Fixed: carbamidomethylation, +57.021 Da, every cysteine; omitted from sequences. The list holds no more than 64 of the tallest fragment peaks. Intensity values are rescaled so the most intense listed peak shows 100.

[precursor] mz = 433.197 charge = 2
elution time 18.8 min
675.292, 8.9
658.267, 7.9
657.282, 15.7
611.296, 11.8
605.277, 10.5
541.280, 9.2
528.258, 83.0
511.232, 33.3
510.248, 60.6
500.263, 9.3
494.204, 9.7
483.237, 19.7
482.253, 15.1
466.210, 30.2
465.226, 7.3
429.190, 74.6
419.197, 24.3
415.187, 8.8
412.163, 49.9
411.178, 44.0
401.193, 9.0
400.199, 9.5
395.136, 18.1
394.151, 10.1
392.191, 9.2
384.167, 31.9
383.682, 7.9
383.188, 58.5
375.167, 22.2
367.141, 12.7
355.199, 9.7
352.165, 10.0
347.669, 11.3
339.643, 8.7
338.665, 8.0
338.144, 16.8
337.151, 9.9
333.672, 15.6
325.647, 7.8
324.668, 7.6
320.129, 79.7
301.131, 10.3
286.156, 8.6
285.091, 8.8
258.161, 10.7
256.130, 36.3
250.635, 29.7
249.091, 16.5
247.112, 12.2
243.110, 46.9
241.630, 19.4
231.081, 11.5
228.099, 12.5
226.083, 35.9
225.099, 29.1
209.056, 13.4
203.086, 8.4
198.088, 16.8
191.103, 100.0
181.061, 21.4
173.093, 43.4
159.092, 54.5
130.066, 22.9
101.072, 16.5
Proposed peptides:
1. QNWVM(ox)TA: 95%
Modifications: oxidation on M5 | Calculated mass: 864.3800 Da | Explained intensity: 62% | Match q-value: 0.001 | Protein: Chymotrypsin-like elastase family member 1 (CELA1, Q9UNI1) | Termini: one end was not made by the enzyme
Fragment assignments: a1 (101.072); Imm-W (159.092); y2-H2O (173.093); y2 (191.103); b2-H2O (225.099); b2-NH3 (226.083); M(ox)T-H2O internal (231.081); b2 (243.110); VM(ox) internal (247.112); M(ox)T internal (249.091); WV-CO internal (258.161); WV internal (286.156); NW internal (301.131); y3-H2O (320.129); NWV internal (400.199); a3 (401.193); b3-H2O (411.178); b3-NH3 (412.163); y4-H2O (419.197); b3 (429.190); a4 (500.263); b4-H2O (510.248); b4-NH3 (511.232); b4 (528.258); y5-H2O (605.277); b5-CH4SO (611.296); b5-H2O (657.282); b5-NH3 (658.267); b5 (675.292)

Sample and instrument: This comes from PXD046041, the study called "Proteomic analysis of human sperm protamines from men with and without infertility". The sample is from Homo sapiens. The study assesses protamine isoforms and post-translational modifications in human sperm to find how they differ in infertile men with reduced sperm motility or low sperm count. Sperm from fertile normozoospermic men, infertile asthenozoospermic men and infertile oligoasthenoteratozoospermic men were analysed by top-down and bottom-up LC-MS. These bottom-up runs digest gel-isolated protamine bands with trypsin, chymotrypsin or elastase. Enzymatic digestion was performed using trypsin. Acquisition was done on Orbitrap Fusion Lumos.